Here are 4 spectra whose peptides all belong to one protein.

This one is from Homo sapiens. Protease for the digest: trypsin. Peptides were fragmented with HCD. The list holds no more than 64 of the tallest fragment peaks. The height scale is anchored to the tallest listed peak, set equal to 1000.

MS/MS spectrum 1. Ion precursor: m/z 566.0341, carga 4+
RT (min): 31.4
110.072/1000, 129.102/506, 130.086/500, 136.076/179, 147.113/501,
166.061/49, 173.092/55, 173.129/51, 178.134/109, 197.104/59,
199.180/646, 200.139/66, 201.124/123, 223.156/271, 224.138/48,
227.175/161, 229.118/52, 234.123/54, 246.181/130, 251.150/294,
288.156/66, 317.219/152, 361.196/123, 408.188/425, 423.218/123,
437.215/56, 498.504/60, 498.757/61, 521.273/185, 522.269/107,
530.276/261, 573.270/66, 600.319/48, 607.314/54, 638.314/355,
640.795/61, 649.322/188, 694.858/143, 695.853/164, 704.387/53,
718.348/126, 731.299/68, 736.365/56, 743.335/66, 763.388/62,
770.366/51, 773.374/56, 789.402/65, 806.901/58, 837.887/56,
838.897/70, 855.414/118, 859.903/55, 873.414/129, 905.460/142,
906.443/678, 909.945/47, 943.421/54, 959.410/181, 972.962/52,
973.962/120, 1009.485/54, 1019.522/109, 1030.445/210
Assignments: 110.072 is immonium H, 129.102 is y(1)-H2O, 130.086 is y(1)-NH3, 147.113 is y(1), 173.129 is int IS-CO, 201.124 is int IS, 223.156 is int LH-CO, 229.118 is int EV, 246.181 is y(2), 251.150 is int LH, 317.219 is y(3), 408.188 is b(3), 437.215 is b(7)^2+, 498.504 is y(17)^4+, 498.757 is y(17)^4+ isotope, 521.273 is b(4), 530.276 is y(9)^2+, 638.314 is y(11)^2+, 694.858 is y(12)^2+, 718.348 is b(6)-H2O, 736.365 is b(6), 763.388 is y(13)^2+, 789.402 is y(7), 806.901 is y(14)^2+, 855.414 is b(7)-H2O, 972.962 is b(16)^2+
Peptide: [+42.0106]-DLHIQSHISENRDEVEAVK
Confidence: 99%

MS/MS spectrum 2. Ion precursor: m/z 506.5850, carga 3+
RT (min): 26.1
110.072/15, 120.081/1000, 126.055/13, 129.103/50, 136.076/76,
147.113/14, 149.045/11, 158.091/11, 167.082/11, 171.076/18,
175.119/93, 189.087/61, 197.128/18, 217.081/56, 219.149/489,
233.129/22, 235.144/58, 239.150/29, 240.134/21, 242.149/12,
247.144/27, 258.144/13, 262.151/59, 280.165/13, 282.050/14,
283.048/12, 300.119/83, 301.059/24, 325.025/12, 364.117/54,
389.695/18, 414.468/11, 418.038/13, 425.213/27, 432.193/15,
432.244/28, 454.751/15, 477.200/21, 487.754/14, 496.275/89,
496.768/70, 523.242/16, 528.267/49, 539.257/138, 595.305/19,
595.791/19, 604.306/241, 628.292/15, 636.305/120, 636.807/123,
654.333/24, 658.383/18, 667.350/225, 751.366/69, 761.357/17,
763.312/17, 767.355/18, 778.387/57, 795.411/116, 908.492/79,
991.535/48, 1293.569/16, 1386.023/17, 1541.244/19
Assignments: 120.081 is immonium F, 136.076 is immonium Y, 158.091 is y(1)-NH3, 175.119 is y(1), 189.087 is int SE-CO, 217.081 is int SE, 219.149 is a(2), 242.149 is int LQ, 247.144 is b(2), 262.151 is y(2), 364.117 is int SEM[+15.9949], 389.695 is y(6)-NH3^2+, 425.213 is y(3), 454.751 is y(7)^2+, 477.200 is int SEM[+15.9949]L, 528.267 is y(8)^2+, 539.257 is y(4), 604.306 is y(10)-CH4SO^2+, 636.305 is y(10)^2+, 636.807 is y(10)^2+ isotope, 667.350 is y(5), 778.387 is y(6)-NH3, 795.411 is y(6), 908.492 is y(7), 991.535 is y(8)-CH4SO
Peptide: FVSEM[+15.9949]LQKNYSR
Confidence: 99%

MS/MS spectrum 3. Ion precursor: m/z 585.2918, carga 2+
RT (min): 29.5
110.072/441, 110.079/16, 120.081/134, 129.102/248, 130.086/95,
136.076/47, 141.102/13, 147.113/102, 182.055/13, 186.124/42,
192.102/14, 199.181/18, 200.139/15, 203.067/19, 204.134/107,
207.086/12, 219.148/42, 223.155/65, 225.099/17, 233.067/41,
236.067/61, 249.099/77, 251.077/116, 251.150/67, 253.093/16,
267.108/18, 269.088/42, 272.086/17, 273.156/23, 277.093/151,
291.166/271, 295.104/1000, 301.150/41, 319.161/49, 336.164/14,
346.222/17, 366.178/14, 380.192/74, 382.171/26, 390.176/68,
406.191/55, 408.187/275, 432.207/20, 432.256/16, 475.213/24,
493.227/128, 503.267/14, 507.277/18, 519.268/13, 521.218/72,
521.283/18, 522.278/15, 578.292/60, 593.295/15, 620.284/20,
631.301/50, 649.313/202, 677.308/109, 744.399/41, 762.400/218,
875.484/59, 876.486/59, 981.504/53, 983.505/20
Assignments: 110.072 is immonium H, 129.102 is y(1)-H2O, 130.086 is y(1)-NH3, 147.113 is y(1), 186.124 is y(2)-H2O, 203.067 is int SD, 204.134 is y(2), 223.155 is int HL-CO, 251.150 is int HL, 267.108 is a(2), 273.156 is y(3)-H2O, 277.093 is b(2)-H2O, 291.166 is y(3), 295.104 is b(2), 380.192 is a(3), 390.176 is b(3)-H2O, 406.191 is y(4), 408.187 is b(3), 475.213 is y(5)-H2O, 493.227 is y(5), 503.267 is b(4)-H2O, 578.292 is b(5), 631.301 is y(7)-H2O, 649.313 is y(7), 762.400 is y(8), 875.484 is y(9), 876.486 is y(9) isotope
Peptide: [+42.0106]-DHLLGVSDSGK
Confidence: 99%

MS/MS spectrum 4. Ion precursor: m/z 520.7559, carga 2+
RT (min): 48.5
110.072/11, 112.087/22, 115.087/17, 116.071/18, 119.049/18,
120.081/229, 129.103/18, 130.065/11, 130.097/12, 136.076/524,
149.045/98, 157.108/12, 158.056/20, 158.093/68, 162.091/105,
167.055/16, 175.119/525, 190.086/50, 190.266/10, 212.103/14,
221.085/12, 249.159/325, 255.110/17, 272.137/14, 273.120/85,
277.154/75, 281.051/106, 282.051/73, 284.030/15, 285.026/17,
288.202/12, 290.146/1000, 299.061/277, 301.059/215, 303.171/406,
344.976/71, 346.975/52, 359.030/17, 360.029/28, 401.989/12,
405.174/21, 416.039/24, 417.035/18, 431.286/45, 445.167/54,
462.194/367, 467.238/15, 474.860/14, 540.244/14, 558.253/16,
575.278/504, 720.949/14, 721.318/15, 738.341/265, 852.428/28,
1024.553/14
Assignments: 112.087 is immonium R-NH3, 120.081 is immonium F, 136.076 is immonium Y, 157.108 is y(1)-H2O, 158.093 is y(1)-NH3, 162.091 is a(1), 175.119 is y(1), 190.086 is b(1), 249.159 is int LY-CO, 272.137 is y(2)-H2O, 273.120 is y(2)-NH3, 277.154 is int LY, 290.146 is y(2), 303.171 is b(2), 405.174 is y(3), 445.167 is y(4)-NH3, 462.194 is y(4), 558.253 is y(5)-NH3, 575.278 is y(5), 721.318 is y(6)-NH3, 738.341 is y(6)
Peptide: [+42.0106]-FLYLGDDR
Confidence: 99%

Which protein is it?
Guanine deaminase (GDA, Q9Y2T3).

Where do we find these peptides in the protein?
DHLLGVSDSGK (31-41), FVSEMLQKNYSR (194-205), DLHIQSHISENRDEVEAVK (234-252), FLYLGDDR (428-435).

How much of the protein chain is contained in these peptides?
Of the 454 residues in the protein, the peptides cover 50, or 11%.